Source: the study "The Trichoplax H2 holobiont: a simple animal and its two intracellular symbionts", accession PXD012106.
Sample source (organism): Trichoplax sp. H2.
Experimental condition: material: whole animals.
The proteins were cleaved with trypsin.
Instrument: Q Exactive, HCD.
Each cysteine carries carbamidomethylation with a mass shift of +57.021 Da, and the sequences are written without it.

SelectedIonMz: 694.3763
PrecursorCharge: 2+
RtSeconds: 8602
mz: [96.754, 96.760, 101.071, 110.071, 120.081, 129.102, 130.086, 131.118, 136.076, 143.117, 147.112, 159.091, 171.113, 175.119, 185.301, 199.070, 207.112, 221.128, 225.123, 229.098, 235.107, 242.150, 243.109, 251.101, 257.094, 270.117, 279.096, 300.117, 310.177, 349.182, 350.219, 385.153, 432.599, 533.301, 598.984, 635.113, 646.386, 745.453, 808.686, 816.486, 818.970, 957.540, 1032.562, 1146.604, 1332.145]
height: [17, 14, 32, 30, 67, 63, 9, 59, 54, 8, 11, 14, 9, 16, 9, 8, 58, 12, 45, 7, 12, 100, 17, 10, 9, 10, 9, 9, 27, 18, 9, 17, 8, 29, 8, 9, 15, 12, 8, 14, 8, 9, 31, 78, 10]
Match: IQNSEAVLAISSR (90%)
Calculated monoisotopic mass: 1386.7467 Da
Precursor error: -6.2 ppm
Share of listed intensity explained: 38%
Bonds covered: 8 of 12
Protein: Splicing factor 3B subunit 3 (TRIADDRAFT_49802, B3RJF1)
Location: 704-716
Order taken from the database: I1-Q2, S4-E5, A9-I10
Labelled peaks: 101.07 -> imm(Q); 175.12 -> y1; 225.12 -> b2-NH3; 242.15 -> b2; 349.18 -> y3; 533.30 -> y5; 646.39 -> y6; 745.45 -> y7; 816.49 -> y8; 1032.56 -> y10; 1146.60 -> y11